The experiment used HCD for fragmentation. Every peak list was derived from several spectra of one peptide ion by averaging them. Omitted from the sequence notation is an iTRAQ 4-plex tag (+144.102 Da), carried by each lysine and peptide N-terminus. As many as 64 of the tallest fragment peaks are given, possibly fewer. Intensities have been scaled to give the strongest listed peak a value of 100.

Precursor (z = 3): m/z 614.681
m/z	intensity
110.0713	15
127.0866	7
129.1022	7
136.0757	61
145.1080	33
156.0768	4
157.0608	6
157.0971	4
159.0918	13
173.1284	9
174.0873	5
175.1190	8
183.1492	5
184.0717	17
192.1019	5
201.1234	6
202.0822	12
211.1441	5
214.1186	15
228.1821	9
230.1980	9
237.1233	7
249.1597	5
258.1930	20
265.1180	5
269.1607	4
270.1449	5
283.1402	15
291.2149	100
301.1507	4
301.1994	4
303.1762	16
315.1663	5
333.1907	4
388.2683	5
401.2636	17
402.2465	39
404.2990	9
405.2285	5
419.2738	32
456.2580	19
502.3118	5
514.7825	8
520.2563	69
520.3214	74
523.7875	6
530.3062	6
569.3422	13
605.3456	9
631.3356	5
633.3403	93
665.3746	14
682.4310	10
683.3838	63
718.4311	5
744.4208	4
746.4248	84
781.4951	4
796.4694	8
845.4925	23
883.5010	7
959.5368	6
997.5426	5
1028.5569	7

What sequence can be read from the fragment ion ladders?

The neutral mass is 1841.021 Da for the 3+ precursor at m/z 614.681.

The y-ion series, read from the C-terminus, with a start of 19.018 (water plus a proton):
y1 291.2149: +272.1971 = K(+144.10)
y2 419.2738: +128.0589 = Q
y3 520.3214: +101.0476 = T
y4 683.3838: +163.0624 = Y
y5 796.4694: +113.0856 = L/I
y6 883.5010: +87.0316 = S
y7 997.5426: +114.0416 = N
The whole peptide (MH+) lies 844.49 above the last y ion, matching unidentified residues

Start at 1.007 (a proton) and follow the b series from the N-terminus:
b1 258.1930: +257.1857 = L/I with the terminal +144.10
b2 405.2285: +147.0355 = M(+15.99)
b3 520.2563: +115.0278 = D
b4 633.3403: +113.0840 = L/I
b5 746.4248: +113.0845 = L/I
b6 845.4925: +99.0677 = V
b7 959.5368: +114.0443 = N

Spectrum assigned to LM[Oxidation]DIIVNSLYTQK (calc. 1841.021 Da). Caveat: nothing in these steps tells L from I.

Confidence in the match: firm
Peak labels: 136.08 [imm(Y)]; 145.11 [whole tag]; 173.13 [int(SL-CO)]; 174.09 [int(NS-CO)]; 184.07 [int(NS-H2O)]; 201.12 [int(SL)]; 202.08 [int(NS)]; 214.12 [int(VN)]; 230.20 [a1]; 237.12 [int(YT-CO)]; 258.19 [b1]; 265.12 [int(YT)]; 283.14 [int(VNS-H2O)]; 291.21 [y1]; 301.15 [int(VNS)]; 315.17 [int(NSL)]; 333.19 [y4-H2O^2+]; 401.26 [y2-H2O]; 402.25 [y2-NH3]; 405.23 [b2]; 419.27 [y2]; 456.26 [b3-CH4SO]; 502.31 [y3-H2O]; 520.26 [b3]; 520.32 [y3]; 569.34 [b4-CH4SO]; 605.35 [y9^2+]; 633.34 [b4]; 665.37 [y4-H2O]; 682.43 [b5-CH4SO]; 683.38 [y4]; 718.43 [a5]; 746.42 [b5]; 781.50 [b6-CH4SO]; 796.47 [y5]; 845.49 [b6]; 883.50 [y6]; 959.54 [b7]; 997.54 [y7]; 1028.56 [b8-H2O]